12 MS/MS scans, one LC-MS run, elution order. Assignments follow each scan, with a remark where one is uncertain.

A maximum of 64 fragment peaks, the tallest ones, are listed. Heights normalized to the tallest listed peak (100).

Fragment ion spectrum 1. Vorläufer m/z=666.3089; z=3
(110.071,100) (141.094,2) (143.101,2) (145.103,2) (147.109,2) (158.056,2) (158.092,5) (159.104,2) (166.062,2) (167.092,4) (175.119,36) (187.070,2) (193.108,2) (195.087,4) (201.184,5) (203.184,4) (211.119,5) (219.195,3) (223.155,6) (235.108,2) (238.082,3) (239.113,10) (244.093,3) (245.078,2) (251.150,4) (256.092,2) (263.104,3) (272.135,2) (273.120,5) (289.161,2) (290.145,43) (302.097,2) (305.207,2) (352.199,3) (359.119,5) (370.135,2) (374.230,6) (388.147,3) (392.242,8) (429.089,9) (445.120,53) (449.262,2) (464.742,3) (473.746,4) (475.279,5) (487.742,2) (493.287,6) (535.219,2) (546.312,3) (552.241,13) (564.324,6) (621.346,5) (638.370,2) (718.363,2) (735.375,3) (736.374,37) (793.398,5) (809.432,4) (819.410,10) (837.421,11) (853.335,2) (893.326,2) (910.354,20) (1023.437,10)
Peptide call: unassigned

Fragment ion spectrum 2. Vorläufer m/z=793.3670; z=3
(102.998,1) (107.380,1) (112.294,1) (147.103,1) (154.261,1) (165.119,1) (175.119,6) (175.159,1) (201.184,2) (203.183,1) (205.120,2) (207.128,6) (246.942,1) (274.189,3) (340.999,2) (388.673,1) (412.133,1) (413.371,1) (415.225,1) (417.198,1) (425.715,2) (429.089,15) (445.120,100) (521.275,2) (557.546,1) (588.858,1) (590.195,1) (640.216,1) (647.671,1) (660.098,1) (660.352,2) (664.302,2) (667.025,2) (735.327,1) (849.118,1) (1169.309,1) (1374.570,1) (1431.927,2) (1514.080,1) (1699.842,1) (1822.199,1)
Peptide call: no confident match

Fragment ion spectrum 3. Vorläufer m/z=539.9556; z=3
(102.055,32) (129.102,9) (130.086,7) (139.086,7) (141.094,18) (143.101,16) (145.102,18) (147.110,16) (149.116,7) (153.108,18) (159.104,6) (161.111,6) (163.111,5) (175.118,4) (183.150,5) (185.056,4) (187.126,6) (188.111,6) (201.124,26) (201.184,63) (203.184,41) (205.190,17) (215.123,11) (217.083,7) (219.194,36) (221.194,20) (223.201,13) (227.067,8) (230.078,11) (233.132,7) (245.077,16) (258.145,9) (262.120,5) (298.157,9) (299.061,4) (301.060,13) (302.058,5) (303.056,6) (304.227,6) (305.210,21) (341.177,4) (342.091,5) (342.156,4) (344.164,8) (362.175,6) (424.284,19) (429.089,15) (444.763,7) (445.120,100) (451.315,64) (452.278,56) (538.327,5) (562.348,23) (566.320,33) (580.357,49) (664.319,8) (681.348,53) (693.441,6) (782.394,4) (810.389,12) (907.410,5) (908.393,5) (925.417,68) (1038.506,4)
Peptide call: [iTRAQ8plex]-FNDEDIEK[iTRAQ8plex]
Estimated confidence: secure, 99%
Residues whose order the peaks leave open: none
Interpreted peaks:
451.315 y1
580.357 y2
693.441 y3
452.278 b1
566.320 b2
681.348 b3
810.389 b4
925.417 b5
1038.506 b6
562.348 y2-18
664.319 b3-17
907.410 b5-18
908.393 b5-17
424.284 a1
538.327 a2
782.394 a4
102.055 immonium E
305.210 whole tag

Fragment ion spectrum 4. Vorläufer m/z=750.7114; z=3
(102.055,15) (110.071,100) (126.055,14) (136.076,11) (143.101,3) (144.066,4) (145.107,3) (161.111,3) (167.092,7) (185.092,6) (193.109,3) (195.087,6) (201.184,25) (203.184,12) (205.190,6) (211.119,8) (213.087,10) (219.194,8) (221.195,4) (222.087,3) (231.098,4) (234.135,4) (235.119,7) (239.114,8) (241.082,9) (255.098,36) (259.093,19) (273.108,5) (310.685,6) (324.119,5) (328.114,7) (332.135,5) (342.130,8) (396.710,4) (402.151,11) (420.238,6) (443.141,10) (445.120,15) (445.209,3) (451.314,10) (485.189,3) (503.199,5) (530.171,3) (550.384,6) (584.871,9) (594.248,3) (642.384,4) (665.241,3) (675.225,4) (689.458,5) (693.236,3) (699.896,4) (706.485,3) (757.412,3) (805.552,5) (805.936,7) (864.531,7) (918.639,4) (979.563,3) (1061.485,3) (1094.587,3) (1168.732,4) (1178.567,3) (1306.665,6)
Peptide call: [Acetyl]-TEETHPDDDSYIVRVK[iTRAQ8plex]
Estimated confidence: secure, 99%
Residues whose order the peaks leave open: S10-Y11
Interpreted peaks:
451.314 y1
550.384 y2
706.485 y3
805.552 y4
918.639 y5
1168.732 y7
584.871 y7^2
642.384 y8^2
699.896 y9^2
757.412 y10^2
805.936 y11^2
144.066 b1
273.108 b2
402.151 b3
503.199 b4
689.458 y3-17
255.098 b2-18
485.189 b4-18
185.092 int PD-28
211.119 int TH-28
213.087 int PD
231.098 int ET
235.119 int HP
239.114 int TH
241.082 int EE-18
259.093 int EE
328.114 int PDD
443.141 int PDDD
530.171 int PDDDS
693.236 int PDDDSY
102.055 immonium E
110.071 immonium H
136.076 immonium Y

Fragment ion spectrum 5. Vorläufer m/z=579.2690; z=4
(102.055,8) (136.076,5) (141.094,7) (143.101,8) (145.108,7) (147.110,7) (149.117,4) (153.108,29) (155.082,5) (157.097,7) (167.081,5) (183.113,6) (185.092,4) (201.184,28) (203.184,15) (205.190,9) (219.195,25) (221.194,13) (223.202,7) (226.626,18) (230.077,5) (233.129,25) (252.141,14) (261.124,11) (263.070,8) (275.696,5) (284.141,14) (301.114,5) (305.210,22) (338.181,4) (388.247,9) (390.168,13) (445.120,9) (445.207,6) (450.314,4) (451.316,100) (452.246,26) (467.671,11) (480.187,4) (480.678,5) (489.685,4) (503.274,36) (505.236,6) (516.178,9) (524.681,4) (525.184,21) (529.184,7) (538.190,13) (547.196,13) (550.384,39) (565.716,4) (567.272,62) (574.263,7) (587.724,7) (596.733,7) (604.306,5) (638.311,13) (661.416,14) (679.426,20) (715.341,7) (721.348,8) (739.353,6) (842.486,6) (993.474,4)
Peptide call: unassigned

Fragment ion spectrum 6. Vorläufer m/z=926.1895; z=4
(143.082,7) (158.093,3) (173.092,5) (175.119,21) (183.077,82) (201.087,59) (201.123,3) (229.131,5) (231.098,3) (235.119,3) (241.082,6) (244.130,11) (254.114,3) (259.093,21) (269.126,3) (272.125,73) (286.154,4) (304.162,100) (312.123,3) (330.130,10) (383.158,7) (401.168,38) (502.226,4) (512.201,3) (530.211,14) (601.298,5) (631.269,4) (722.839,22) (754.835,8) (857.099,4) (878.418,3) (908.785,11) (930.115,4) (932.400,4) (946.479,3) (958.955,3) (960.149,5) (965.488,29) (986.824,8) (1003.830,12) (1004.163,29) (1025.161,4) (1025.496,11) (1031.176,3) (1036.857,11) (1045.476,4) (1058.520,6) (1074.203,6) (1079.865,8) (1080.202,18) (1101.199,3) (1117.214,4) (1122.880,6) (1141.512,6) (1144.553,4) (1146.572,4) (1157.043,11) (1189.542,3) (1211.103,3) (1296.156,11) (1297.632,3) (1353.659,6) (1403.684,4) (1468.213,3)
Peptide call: [Acetyl]-SAAEEVDGLGVVRPHYGSVLDNERLTAEEM[Oxidation]DER
Estimated confidence: probable, 90%
Residues whose order the peaks leave open: S1-A2, G8-L9, G10-D21, N22-A27, E28-D31
Interpreted peaks:
175.119 y1
304.162 y2
754.835 y12^2
930.115 y24^3
986.824 y26^3
1025.161 y27^3
1101.199 y29^3
201.087 b2
272.125 b3
401.168 b4
530.211 b5
960.149 b27^3
158.093 y1-17
286.154 y2-18
502.226 y4-64
631.269 y5-64
932.400 y8-64
1045.476 y9-64
722.839 y12-64^2
183.077 b2-18
254.114 b3-18
383.158 b4-18
512.201 b5-18
173.092 a2
244.130 a3
143.082 int AA
231.098 int EE-28
235.119 int PH
241.082 int EE-18
259.093 int EE
312.123 int AEE-18
330.130 int AEE
1025.496 y27^3 isotope

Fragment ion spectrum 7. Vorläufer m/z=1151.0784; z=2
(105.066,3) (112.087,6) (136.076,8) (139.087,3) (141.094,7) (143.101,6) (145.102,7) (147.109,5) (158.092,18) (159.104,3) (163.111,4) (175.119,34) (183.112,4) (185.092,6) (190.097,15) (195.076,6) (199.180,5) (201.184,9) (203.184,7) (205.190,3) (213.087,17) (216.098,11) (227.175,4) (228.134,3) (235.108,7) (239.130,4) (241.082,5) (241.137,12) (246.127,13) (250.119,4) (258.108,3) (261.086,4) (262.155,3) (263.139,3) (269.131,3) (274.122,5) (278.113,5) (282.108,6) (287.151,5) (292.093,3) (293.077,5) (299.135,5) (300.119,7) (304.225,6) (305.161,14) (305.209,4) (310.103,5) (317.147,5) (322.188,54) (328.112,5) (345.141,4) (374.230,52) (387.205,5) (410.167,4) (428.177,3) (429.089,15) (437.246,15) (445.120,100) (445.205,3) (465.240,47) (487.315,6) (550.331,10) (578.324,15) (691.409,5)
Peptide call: [iTRAQ8plex]-C[Carbamidomethyl]LLINYNPDSQELDFR
Estimated confidence: probable, 90%
Residues whose order the peaks leave open: I4-D14
Interpreted peaks:
175.119 y1
322.188 y2
465.240 b1
578.324 b2
691.409 b3
158.092 y1-17
305.161 y2-17
437.246 a1
550.331 a2
282.108 int PDS-18
300.119 int PDS
345.141 int SQE
428.177 int PDSQ
112.087 immonium R-17
136.076 immonium Y
305.209 whole tag

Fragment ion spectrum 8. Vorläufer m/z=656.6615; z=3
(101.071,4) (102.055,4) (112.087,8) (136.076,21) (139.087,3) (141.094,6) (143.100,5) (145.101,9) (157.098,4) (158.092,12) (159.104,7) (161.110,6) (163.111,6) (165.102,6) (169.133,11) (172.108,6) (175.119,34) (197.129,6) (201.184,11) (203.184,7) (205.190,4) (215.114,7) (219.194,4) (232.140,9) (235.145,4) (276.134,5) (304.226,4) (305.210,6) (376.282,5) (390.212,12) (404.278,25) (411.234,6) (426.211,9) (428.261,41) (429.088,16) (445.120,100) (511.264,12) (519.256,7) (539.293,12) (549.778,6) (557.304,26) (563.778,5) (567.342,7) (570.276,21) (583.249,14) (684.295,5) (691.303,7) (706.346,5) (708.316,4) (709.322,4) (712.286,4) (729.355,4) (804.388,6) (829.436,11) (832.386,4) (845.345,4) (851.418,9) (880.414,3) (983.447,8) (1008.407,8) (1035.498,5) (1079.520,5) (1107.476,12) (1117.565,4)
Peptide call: no confident match

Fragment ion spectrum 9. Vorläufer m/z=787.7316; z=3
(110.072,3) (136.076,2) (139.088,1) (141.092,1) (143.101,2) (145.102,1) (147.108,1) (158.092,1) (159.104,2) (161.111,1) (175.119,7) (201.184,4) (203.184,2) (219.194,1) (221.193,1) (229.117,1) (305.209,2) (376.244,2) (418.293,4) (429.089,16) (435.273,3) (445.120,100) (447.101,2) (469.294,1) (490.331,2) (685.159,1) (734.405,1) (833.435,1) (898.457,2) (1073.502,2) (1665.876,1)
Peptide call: unknown

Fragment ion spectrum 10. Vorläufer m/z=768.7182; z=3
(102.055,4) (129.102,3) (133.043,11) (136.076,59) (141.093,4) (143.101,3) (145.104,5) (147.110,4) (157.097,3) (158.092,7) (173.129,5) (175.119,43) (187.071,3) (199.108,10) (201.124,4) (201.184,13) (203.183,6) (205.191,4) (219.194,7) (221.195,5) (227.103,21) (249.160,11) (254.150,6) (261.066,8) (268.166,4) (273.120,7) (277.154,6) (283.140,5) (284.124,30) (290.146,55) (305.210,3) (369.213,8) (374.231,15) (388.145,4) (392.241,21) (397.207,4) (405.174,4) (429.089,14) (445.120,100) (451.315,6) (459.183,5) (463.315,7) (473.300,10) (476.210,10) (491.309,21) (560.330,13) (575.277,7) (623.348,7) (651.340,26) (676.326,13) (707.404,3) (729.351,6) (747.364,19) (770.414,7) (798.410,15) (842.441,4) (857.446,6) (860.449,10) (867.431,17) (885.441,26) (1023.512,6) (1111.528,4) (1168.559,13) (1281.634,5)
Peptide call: [iTRAQ8plex]-SVC[Carbamidomethyl]FSPEGLYLATVADDR
Estimated confidence: secure, 99%
Residues whose order the peaks leave open: P6-E7
Interpreted peaks:
175.119 y1
290.146 y2
405.174 y3
476.210 y4
575.277 y5
676.326 y6
747.364 y7
860.449 y8
1023.512 y9
392.241 b1
491.309 b2
651.340 b3
798.410 b4
885.441 b5
1111.528 b7
1168.559 b8
1281.634 b9
158.092 y1-17
273.120 y2-17
388.145 y3-17
459.183 y4-17
729.351 y7-18
842.441 y8-18
473.300 b2-18
867.431 b5-18
463.315 a2
623.348 a3
770.414 a4
857.446 a5
173.129 int TV-28
187.071 int EG
199.108 int PE-28
201.124 int TV
227.103 int PE
249.160 int LY-28
277.154 int LY
284.124 int PEG
397.207 int PEGL
102.055 immonium E
133.043 immonium C(cam)
136.076 immonium Y
305.210 whole tag

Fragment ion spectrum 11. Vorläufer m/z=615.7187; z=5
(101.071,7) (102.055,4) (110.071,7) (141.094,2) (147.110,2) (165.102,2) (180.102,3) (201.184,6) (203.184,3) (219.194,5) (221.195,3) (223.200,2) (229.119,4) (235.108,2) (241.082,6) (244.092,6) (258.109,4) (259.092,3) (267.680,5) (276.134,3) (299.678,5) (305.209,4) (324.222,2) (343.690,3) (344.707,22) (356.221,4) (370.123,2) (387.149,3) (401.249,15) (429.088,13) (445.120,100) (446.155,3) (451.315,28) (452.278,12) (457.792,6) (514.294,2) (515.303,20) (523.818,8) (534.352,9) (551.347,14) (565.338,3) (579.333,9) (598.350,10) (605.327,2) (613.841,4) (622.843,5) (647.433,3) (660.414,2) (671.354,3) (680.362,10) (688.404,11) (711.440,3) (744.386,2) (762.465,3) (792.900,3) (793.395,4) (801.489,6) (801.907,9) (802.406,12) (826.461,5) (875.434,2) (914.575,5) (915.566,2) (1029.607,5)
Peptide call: [iTRAQ8plex]-FVHLLDQSDQDFQEELDLM[Oxidation]K[iTRAQ8plex]
Estimated confidence: secure, 99%
Residues whose order the peaks leave open: Q13-L16
Interpreted peaks:
451.315 y1
598.350 y2
299.678 y2^2
711.440 y3
356.221 y3^2
826.461 y4
452.278 b1
551.347 b2
688.404 b3
344.707 b3^2
801.489 b4
401.249 b4^2
914.575 b5
457.792 b5^2
1029.607 b6
515.303 b6^2
579.333 b7^2
622.843 b8^2
680.362 b9^2
744.386 b10^2
801.907 b11^2
875.434 b12^2
534.352 y2-64
267.680 y2-64^2
647.433 y3-64
324.222 y3-64^2
762.465 y4-64
613.841 b8-18^2
671.354 b9-18^2
792.900 b11-18^2
793.395 b11-17^2
660.414 a3
229.119 int LD
241.082 int EE-18
244.092 int DQ
258.109 int QE
259.092 int EE
276.134 int FQ
387.149 int QEE
446.155 int DQSD
101.071 immonium Q
102.055 immonium E
110.071 immonium H
305.209 whole tag
802.406 b11^2 isotope
915.566 b5 isotope

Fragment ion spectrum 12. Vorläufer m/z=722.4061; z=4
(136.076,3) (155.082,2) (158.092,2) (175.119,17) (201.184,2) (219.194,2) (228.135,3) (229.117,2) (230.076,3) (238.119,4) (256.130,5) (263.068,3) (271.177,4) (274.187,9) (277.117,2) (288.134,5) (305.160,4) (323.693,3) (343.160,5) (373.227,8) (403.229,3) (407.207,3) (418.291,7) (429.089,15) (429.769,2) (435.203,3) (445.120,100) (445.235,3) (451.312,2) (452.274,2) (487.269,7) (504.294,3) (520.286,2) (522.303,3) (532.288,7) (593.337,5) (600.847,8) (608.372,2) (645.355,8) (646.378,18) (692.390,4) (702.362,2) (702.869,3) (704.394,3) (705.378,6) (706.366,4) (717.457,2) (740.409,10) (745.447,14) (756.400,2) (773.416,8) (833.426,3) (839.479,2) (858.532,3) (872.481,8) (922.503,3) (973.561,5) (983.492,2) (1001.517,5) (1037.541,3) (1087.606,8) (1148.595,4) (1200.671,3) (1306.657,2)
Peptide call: [iTRAQ8plex]-INNVIDNLIVAPGTFEVQIEEVR
Estimated confidence: probable, 90%
Residues whose order the peaks leave open: I9-A11, G13-T14, I19-E20
Interpreted peaks:
175.119 y1
274.187 y2
403.229 y3
645.355 y5
773.416 y6
872.481 y7
1001.517 y8
1148.595 y9
1306.657 y11
702.362 y12^2
418.291 b1
646.378 b3
745.447 b4
858.532 b5
973.561 b6
1087.606 b7
1200.671 b8
158.092 y1-17
756.400 y6-17
717.457 a4
238.119 int PGT-18
256.130 int PGT
343.160 int IDN
702.869 y12^2 isotope

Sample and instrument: Organism: Rattus rattus. The sample: material: INS-1E insulinoma cells; strain: INS-1E. Protein cleavage by trypsin. The fragmentation method was HCD, and the measurements were made on LTQ Orbitrap Velos.